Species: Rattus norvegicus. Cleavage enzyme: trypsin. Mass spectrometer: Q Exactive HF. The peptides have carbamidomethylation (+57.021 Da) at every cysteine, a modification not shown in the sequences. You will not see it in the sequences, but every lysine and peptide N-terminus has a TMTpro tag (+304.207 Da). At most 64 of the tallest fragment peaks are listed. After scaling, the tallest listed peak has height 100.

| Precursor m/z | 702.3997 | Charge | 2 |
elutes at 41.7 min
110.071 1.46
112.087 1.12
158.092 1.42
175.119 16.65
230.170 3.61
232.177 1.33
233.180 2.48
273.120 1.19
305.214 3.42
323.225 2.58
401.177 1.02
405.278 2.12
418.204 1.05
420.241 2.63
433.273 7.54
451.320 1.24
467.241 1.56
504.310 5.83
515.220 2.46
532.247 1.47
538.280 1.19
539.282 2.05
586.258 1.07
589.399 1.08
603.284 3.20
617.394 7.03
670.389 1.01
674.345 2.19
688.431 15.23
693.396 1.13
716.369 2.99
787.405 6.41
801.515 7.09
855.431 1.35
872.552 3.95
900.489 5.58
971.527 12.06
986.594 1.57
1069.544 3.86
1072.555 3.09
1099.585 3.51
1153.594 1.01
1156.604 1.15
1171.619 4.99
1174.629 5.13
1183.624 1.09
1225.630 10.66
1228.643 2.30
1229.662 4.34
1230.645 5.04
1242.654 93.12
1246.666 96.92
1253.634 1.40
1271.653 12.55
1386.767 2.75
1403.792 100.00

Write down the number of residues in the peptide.
Number of residues: 10.

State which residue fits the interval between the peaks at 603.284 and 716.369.
The spacing comes out at 113.085. That corresponds to leucine or isoleucine (L/I), residue mass 113.084.

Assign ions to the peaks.
immonium R-NH3 at 112.087, y1-NH3 at 158.092, y1 at 175.119, y2-NH3 at 273.120, intact tag at 305.214, y3-NH3 at 401.177, a1 at 405.278, y3 at 418.204, b1 at 433.273, b2 at 504.310, y4-NH3 at 515.220, y4 at 532.247, y5-NH3 at 586.258, a3 at 589.399, y5 at 603.284, b3 at 617.394, b4 at 688.431, prec-H2O++ at 693.396, y6 at 716.369, y7 at 787.405, b5 at 801.515, b6 at 872.552, y8 at 900.489, y9 at 971.527, b7 at 986.594, prec at 1403.792

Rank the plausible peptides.
QALAIANQDR - secure, 99%

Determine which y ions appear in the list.
y1, y3, y4, y5, y6, y7, y8 and y9.